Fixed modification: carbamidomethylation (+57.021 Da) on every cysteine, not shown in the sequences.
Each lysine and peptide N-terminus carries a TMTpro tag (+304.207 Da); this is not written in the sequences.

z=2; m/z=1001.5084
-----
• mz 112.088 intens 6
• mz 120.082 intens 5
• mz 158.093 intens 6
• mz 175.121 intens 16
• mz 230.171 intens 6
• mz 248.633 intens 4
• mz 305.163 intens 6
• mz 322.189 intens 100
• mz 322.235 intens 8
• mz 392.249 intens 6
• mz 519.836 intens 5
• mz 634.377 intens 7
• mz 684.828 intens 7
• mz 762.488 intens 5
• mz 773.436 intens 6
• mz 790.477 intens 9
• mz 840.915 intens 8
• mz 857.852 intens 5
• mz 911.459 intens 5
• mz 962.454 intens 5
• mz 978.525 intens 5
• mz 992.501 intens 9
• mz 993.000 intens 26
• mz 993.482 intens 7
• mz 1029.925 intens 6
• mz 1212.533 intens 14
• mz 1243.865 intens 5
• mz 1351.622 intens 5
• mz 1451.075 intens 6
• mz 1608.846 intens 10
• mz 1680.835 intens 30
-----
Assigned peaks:
  175.12 y1
  322.19 y2
  1212.53 y12
  684.83 y13^2
  392.25 b1
  634.38 b3
  790.48 b4
  1680.84 b14
  840.92 b14^2
  158.09 y1-NH3
  305.16 y2-NH3
  1351.62 y13-NH3
  773.44 b4-NH3
  762.49 a4
  992.50 precursor-H2O^2
  993.00 precursor-NH3^2
  112.09 imm. R-NH3
  120.08 imm. F
Peptide call: SLERPSSSASMAGDFR 0.90
Modified residues: only the fixed ones
Molecular formula: C77[13C]7H137N23[15N]2O29S
Intensity explained: 78%
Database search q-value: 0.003
Taxon: Mus musculus
Precursor neutral mass: 2001.002 Da
Residues whose order the peaks leave open: L2-E3, P5-D14

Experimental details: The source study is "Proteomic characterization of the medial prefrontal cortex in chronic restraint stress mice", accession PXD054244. Species of origin: Mus musculus. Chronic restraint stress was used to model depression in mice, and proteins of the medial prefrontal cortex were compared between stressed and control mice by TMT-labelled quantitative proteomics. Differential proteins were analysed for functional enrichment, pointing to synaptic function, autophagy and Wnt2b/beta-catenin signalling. Sample conditions: material: medial prefrontal cortex. The proteins had been digested by trypsin. The mass spectrometer was Orbitrap Fusion Lumos.